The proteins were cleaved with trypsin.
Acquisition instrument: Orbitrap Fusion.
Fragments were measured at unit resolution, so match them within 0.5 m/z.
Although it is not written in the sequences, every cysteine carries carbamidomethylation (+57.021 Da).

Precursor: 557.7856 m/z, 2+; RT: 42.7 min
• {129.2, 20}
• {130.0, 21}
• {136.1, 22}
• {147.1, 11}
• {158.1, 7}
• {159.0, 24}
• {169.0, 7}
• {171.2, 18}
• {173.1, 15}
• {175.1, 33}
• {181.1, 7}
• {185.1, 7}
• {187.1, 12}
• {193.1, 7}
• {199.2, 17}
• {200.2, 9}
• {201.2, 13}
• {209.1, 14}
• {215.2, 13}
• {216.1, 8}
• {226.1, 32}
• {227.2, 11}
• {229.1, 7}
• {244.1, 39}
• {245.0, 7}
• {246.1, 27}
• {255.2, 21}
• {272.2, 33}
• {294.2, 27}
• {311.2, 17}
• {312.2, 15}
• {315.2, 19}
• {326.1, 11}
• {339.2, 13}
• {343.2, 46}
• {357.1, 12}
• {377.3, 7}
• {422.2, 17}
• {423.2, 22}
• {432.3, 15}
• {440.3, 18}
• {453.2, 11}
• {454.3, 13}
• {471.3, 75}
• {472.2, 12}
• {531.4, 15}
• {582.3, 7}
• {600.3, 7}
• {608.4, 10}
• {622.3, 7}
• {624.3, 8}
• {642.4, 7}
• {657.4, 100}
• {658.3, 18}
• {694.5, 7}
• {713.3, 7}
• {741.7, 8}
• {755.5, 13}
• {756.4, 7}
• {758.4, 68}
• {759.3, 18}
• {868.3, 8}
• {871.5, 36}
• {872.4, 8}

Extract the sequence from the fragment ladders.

Given a precursor m/z of 557.7856 and a charge of 2+, the neutral mass equals 1113.557 Da.

y series, read from the C-terminus, beginning at water plus a proton (19.018):
y1 175.1: +156.1 = R
y2 272.2: +97.1 = P
y3 343.2: +71.0 = A
y4 471.3: +128.1 = K/Q
y5 657.4: +186.1 = W
y6 758.4: +101.0 = T
y7 871.5: +113.1 = L/I
The gap from the last y ion to the whole peptide (MH+) is 243.1, which corresponds to perhaps D + K/Q, or E + N, or G + W, or R + S (order unknown)

Series: b; read from: N-terminus; start: a proton (1.007):
b2 244.1: +243.1 = perhaps D + K/Q, or E + N, or G + W, or R + S (order unknown)
b3 357.1: +113.0 = L/I

So far the sequence reads [243.1]LTW(K/Q)APR, with masses in place of the unread parts. L stands for leucine or isoleucine, which have the same mass.

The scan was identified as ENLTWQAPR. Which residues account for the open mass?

243.1: EN, 243.086 by calculation
Total: 1113.557 Da calculated, 1113.557 Da from the precursor.

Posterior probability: 0.99
Peak labels:
m/z 175.1: y1
m/z 272.2: y2
m/z 343.2: y3
m/z 471.3: y4
m/z 657.4: y5
m/z 758.4: y6
m/z 871.5: y7
m/z 244.1: b2
m/z 357.1: b3
m/z 158.1: y1-NH3
m/z 255.2: y2-NH3
m/z 326.1: y3-NH3
m/z 226.1: b2-H2O
m/z 339.2: b3-H2O
m/z 440.3: b4-H2O
m/z 159.0: Imm-W
m/z 472.2: y4 iso1
m/z 658.3: y5 iso1
m/z 759.3: y6 iso1
m/z 872.4: y7 iso1